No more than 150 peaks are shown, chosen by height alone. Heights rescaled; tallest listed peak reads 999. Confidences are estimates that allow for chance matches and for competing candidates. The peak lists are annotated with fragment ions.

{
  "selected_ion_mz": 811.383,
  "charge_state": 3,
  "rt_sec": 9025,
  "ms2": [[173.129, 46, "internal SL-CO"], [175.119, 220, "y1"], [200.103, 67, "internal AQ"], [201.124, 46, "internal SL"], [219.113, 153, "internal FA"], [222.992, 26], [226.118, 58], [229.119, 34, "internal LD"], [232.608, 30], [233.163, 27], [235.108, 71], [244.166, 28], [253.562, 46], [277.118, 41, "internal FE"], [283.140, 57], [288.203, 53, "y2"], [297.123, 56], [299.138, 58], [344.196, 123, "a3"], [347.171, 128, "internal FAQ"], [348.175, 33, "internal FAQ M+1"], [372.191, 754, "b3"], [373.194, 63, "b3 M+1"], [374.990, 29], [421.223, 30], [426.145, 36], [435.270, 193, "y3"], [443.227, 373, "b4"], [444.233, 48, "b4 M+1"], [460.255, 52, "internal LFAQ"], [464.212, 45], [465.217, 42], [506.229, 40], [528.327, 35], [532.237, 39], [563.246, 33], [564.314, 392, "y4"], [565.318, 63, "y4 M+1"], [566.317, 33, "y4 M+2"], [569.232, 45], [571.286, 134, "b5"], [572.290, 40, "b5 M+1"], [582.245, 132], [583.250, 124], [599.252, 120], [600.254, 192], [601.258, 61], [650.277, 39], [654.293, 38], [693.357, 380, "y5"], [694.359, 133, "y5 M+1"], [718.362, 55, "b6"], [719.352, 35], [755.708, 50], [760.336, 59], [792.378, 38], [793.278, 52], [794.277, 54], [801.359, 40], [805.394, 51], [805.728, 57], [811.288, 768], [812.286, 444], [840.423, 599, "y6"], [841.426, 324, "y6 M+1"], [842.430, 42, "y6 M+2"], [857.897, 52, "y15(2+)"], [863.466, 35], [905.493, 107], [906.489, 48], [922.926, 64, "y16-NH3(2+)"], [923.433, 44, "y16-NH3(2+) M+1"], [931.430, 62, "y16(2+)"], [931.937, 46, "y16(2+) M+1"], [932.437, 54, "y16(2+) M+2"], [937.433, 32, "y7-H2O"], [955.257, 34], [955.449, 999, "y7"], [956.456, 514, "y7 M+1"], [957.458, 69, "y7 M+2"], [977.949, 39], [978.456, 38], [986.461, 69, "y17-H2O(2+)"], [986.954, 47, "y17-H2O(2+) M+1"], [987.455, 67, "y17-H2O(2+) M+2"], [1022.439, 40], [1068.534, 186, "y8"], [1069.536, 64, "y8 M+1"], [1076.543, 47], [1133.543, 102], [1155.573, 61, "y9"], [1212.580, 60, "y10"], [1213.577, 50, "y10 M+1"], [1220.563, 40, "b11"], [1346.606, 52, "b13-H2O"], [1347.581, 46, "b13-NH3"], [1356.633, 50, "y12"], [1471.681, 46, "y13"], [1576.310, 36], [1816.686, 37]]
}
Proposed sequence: (pyro)-QLFAQFDKDGSGSLDFEEFLR
Probability correct: 0.99
Modified residues: cyclisation to pyroglutamate on the N-terminus
Intensity explained: 66%
Backbone bonds with an ion: 16 of 20
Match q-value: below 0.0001
From protein: EF-hand domain-containing protein (NEMVEDRAFT_v1g131227, A7STK5)
Protein's organism: Nematostella vectensis
Observed mass: 2431.127 Da
Order not fixed by the main ion series: Q1-F3, D7-K8, G10-S11

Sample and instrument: Material from Nematostella vectensis was analysed. Proteins were subjected to digestion with trypsin. Tandem mass spectra were obtained on Q Exactive by means of HCD fragmentation.